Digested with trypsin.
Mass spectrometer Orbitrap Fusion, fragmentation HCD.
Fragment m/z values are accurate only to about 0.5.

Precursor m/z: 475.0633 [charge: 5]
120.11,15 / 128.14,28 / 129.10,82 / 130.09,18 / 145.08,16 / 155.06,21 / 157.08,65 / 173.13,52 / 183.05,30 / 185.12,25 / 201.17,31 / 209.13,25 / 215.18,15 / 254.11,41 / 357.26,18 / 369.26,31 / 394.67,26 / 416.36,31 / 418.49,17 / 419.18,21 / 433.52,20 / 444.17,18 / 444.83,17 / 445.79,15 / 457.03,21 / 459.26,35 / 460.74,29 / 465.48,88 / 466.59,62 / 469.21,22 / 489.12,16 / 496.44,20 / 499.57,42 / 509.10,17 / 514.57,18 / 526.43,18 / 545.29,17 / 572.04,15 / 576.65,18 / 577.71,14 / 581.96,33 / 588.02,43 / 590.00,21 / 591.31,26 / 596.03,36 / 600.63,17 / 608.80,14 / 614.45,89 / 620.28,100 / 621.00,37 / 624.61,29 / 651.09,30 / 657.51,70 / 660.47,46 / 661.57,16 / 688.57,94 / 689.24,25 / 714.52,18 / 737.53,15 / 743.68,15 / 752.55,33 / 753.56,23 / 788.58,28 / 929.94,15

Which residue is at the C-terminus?
K = lysine.

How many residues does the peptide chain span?
It contains 21 residues.

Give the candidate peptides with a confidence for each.
VTAIEPGTVKPFDEVKDEIRK 99%

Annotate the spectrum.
{"imm F": 120.11, "y1-H2O": 129.10, "a2": 173.13, "b2": 201.17, "y3": 416.36, "y8++": 509.10, "y4": 545.29, "y15+++": 588.02, "y16+++": 620.28, "b12++": 621.00, "y5": 660.47, "y5 iso1": 661.57, "y11++": 688.57, "y12++": 752.55, "y6": 788.58, "y16++": 929.94}

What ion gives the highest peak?
Ion y16+++ is the peak at m/z 620.28: the last 16 residues (PGTVKPFDEVKDEIRK), charge 3+.

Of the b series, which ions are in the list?
b2 and b12.